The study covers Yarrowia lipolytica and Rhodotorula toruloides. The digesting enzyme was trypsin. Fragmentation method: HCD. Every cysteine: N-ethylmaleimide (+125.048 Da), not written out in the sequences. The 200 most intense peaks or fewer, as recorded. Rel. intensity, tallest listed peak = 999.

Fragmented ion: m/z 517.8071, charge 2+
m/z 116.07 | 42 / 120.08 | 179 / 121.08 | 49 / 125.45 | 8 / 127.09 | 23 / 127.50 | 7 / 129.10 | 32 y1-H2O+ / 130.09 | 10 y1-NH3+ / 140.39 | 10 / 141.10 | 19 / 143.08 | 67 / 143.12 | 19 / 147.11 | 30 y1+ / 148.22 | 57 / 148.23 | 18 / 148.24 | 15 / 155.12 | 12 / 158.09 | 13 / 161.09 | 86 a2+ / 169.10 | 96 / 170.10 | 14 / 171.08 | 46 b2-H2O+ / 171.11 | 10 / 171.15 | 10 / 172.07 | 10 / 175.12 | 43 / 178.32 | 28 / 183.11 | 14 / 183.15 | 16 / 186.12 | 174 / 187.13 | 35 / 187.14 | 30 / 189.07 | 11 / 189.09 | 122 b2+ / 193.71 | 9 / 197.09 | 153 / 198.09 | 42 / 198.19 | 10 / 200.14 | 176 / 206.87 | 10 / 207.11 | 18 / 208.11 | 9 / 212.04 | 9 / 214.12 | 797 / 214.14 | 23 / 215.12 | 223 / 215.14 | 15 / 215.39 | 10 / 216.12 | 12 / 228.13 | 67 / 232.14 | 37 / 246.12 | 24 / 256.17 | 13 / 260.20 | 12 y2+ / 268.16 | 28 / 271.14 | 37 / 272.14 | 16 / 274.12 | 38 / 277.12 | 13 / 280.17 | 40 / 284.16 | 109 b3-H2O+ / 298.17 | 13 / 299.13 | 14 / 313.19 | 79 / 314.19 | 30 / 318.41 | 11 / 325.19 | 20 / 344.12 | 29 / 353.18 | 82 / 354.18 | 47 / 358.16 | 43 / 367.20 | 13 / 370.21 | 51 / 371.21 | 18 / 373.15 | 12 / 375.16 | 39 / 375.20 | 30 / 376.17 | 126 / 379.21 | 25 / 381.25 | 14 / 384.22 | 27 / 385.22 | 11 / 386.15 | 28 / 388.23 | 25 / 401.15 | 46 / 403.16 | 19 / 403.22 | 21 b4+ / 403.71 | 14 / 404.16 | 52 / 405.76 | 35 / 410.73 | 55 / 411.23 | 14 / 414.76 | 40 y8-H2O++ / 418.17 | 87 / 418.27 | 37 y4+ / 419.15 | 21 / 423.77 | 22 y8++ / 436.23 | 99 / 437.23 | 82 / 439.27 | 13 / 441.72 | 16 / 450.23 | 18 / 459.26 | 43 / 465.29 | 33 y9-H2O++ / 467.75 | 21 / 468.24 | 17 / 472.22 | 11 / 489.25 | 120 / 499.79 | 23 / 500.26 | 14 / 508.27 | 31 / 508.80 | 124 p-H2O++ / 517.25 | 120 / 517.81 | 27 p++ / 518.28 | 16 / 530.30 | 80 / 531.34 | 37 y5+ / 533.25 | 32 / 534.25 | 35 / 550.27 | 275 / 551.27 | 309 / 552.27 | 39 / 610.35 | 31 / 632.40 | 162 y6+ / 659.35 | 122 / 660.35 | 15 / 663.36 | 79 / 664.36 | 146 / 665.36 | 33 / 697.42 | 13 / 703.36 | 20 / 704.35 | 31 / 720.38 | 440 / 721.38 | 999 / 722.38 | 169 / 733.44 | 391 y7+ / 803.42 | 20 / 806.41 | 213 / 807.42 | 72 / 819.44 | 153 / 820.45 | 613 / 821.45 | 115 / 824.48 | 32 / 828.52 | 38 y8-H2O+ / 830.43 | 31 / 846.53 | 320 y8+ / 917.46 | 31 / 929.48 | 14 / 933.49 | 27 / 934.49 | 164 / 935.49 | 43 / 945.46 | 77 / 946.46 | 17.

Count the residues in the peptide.
Peptide length = 10 residues.

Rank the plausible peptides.
STLTTISALK, high